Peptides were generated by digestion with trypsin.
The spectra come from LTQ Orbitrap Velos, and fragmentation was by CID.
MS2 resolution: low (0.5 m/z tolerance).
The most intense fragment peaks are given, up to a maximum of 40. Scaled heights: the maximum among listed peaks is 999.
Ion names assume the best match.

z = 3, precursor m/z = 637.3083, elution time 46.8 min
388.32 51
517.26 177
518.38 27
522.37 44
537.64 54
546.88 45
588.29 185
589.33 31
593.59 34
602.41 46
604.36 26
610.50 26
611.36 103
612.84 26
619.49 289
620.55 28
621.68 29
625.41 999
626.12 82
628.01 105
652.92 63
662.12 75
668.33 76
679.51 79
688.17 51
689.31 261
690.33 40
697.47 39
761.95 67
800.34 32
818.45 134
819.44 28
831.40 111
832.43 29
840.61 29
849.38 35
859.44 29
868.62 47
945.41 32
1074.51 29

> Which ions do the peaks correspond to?
689.31 [y6] | 588.29 [y5] | 517.26 [y4] | 818.45 [y7] | 831.40 [b7-H2O or y14-H2O++] | 611.36 [b10++] | 668.33 [b6-H2O] | 761.95 [b13++] | 388.32 [y3] | 868.62 [b15++] | 546.88 [b9++] | 690.33 [y6 13C] | 697.47 [b12++] | 849.38 [b7] | 800.34 [y7-H2O] | 945.41 [b8-H2O] | 589.33 [y5 13C] | 1074.51 [b9-H2O] | 840.61 [y14++] | 819.44 [y7 13C] | 518.38 [y4 13C] | 612.84 [y10++]

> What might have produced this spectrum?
{"ETVKDLYNEETAENVR": "99%"}

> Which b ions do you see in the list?
b7, b9, b10, b12, b13 and b15.

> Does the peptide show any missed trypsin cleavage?
Yes; the enzyme missed 1, after K4.

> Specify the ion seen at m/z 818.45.
m/z 818.45: y7, the last 7 residues (ETAENVR), charge 1+.

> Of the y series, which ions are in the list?
y3, y4, y5, y6, y7, y10 and y14.